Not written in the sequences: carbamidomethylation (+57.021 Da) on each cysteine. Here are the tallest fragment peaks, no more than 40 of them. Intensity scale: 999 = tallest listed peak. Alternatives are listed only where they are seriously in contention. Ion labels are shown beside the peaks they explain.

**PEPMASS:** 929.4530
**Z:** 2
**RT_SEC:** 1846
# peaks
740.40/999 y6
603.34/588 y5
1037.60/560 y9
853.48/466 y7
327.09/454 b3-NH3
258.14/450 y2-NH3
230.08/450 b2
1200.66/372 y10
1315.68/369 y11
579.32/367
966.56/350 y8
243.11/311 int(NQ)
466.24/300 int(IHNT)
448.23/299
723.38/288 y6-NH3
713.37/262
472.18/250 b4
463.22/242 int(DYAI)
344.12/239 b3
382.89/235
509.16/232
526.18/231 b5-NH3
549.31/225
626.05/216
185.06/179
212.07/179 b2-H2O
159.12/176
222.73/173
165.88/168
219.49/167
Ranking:
- DNNQADYAIIHNTLQK, probability 0.99
Modified residues: none | Molecular formula: C79H124N24O28 | Monoisotopic mass: 1856.9017 Da | Error: -5.5 ppm | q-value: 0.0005 | Source protein: DNA-directed RNA polymerase subunit beta (rpoB, A5FIJ3) | Position in protein: 298-313 | Taxon: Flavobacterium johnsoniae | Termini: one end was not made by the enzyme

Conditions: The origin of the sample is Flavobacterium johnsoniae UW101. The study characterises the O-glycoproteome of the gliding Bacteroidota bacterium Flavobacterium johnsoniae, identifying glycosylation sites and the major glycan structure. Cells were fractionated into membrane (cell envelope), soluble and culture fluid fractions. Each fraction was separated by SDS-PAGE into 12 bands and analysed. Sample details: strain: UW101; material: soluble fraction; extract: SDS-PAGE gel bands, trypsin digest. The digesting enzyme was trypsin. Data were collected on Orbitrap Fusion Lumos.